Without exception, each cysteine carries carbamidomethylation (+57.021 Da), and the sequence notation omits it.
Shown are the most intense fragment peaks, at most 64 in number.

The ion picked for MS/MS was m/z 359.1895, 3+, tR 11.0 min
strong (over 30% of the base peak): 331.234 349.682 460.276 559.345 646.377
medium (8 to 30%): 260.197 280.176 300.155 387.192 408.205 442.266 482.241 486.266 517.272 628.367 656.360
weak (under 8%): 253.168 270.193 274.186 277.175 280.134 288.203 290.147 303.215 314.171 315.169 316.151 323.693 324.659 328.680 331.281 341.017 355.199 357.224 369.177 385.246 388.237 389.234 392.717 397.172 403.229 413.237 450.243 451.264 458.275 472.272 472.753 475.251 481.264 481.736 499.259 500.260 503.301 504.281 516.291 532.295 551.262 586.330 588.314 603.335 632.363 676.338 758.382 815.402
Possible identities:
1. IFGGDAKPDR [90%]
Modified residues: none | Molecular formula: C47H74N14O15 | Theoretical neutral mass: 1074.5458 Da | Bond coverage: 6 of 9 | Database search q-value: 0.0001 | Taxon: Myxococcus xanthus
Assigned peaks: 290.147 = y(2), 387.192 = y(3), 586.330 = y(5), 758.382 = y(7), 815.402 = y(8), 408.205 = y(8)++, 481.736 = y(9)++, 482.241 = y(9)++ M+1
Likely co-fragmented peptide: ASVEALK, charge 2, m/z 359.21; its peaks: 260.197 = y(2), 331.234 = y(3), 460.276 = y(4), 559.345 = y(5), 646.377 = y(6)

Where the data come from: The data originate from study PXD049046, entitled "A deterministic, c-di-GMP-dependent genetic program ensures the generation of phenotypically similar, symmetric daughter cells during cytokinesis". The analysed material came from Myxococcus xanthus. The study asks how the diguanylate cyclase DmxA is recruited to the cell division site in Myxococcus xanthus and how its cytokinesis-timed c-di-GMP burst yields phenotypically similar daughter cells. Proximity labelling with miniTurbo-tagged baits (DmxA, FtsK) versus an sfGFP-miniTurbo control was used in cephalexin-treated cells to find divisome partners. Conditions of this sample: material: cells; treatment: biotin 100 µM and cephalexin 35 µg/ml; time: 4 h; medium: 1% CTT liquid medium; extract: streptavidin enrichment of biotinylated proteins, on-bead tryptic digest. Enzyme used for proteolysis: trypsin. MS instrument: Orbitrap Exploris 480 | fragmentation: HCD.